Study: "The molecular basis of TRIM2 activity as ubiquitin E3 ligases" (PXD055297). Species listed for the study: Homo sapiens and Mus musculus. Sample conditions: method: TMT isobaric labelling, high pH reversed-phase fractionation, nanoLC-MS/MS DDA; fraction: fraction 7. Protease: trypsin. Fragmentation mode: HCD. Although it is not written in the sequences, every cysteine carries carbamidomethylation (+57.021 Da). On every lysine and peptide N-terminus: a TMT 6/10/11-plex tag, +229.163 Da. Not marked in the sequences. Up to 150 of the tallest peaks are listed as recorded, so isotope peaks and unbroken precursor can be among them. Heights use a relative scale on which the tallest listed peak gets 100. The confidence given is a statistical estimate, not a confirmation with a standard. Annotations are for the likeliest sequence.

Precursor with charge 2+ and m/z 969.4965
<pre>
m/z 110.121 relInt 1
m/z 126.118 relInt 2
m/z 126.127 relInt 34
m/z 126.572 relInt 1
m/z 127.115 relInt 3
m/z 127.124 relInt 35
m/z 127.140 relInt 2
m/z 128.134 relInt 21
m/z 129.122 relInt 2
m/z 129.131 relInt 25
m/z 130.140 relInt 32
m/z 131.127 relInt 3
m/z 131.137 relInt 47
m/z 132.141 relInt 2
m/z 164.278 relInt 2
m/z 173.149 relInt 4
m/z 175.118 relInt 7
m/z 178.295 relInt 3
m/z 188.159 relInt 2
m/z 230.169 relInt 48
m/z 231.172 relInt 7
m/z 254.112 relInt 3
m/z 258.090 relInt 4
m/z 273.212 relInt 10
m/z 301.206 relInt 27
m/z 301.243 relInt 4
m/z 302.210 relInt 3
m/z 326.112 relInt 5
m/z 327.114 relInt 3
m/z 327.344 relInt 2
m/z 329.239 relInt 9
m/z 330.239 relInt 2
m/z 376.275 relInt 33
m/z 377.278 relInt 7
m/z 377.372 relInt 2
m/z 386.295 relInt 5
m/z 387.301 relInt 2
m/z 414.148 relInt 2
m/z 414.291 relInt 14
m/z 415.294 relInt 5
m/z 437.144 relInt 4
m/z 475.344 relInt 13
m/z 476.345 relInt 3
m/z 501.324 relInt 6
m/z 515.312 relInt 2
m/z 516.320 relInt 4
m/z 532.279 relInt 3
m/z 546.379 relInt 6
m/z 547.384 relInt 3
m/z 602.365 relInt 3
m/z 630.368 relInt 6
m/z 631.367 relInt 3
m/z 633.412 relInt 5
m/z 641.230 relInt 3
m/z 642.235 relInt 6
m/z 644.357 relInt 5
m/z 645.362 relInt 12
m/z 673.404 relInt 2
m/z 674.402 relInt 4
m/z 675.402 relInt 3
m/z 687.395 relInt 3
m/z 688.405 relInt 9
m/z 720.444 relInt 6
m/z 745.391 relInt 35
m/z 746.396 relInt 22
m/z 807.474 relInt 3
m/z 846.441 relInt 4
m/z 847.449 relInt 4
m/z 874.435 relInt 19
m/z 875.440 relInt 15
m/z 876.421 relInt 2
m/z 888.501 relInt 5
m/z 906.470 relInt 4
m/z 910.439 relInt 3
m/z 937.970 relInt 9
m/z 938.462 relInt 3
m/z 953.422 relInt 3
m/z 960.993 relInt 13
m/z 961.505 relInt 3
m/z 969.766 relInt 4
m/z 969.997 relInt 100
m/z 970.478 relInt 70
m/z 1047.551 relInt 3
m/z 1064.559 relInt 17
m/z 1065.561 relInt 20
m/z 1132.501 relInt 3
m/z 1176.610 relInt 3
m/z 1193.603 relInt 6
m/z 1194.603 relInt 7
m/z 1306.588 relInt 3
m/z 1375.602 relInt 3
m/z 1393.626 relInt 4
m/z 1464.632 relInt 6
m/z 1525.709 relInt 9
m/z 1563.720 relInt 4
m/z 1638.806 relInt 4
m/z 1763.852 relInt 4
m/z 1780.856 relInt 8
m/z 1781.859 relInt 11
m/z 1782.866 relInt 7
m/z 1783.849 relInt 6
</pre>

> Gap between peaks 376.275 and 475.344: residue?
The gap amounts to 99.069; the matching residue is valine (V) at residue mass 99.068.

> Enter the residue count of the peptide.
The peptide has 14 residues.

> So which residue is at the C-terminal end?
Lysine, symbol K.

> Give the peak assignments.
376.28  y1
475.34  y2
546.38  y3
633.41  y4
720.44  y5
807.47  y6
1064.56  y8
1193.60  y9
301.21  b1
414.29  b2
501.32  b3
630.37  b4
745.39  b5
874.44  b6
273.21  a1
386.30  a2
846.44  a6
258.09  PC internal
230.17  whole tag
126.12  tag reporter
126.13  tag reporter
127.12  tag reporter
127.14  tag reporter
128.13  tag reporter
129.13  tag reporter
130.14  tag reporter
131.14  tag reporter
132.14  tag reporter isotope
231.17  whole tag isotope
302.21  b1 isotope
377.28  y1 isotope
387.30  a2 isotope
415.29  b2 isotope
476.35  y2 isotope
547.38  y3 isotope
631.37  b4 isotope
746.40  b5 isotope
847.45  a6 isotope
875.44  b6 isotope
1065.56  y8 isotope
1194.60  y9 isotope

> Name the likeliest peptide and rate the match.
- ALSEDEPCSSSAVK, probability 0.99